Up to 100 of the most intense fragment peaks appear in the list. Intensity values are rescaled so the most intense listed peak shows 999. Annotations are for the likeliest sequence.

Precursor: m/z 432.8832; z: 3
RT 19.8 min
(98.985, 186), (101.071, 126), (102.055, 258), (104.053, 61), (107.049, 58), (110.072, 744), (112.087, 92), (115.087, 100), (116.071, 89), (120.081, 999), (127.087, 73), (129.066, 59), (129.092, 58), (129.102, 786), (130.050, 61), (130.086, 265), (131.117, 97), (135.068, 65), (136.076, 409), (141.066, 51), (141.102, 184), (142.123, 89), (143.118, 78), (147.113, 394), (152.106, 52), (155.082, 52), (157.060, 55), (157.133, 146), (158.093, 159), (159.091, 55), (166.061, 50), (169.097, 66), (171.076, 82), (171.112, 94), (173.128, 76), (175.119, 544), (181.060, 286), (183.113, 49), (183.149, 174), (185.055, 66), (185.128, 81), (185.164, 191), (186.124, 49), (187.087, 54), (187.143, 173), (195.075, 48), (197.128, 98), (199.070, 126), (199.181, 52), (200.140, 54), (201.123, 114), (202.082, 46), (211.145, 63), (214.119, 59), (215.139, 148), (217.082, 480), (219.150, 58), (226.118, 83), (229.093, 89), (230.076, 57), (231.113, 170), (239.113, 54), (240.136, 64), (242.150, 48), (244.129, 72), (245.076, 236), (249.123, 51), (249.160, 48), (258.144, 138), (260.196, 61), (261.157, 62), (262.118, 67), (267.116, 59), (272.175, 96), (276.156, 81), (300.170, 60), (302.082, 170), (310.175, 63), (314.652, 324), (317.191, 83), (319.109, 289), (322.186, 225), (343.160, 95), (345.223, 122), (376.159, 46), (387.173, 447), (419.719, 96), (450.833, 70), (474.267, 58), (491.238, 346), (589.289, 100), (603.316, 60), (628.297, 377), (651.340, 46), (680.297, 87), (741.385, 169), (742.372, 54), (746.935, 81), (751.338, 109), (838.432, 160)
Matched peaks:
ion	m/z
Imm-E	102.055
Imm-H	110.072
Imm-R-17	112.087
y1-17	158.093
y1	175.119
a2	217.082
b2	245.076
y5^2+	314.652
y3	317.191
y7^2+	419.719
y4	491.238
y5	628.297
b6-18	651.340
y6	741.385
y7	838.432
Matches:
  DELTPLHC(+71.04)AAR: 0.70
  none of these: 0.30
Neutral mass: 1295.628 Da

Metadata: The digest was prepared with trypsin. The measurements used Q Exactive HF as the mass spectrometer and HCD for fragmentation.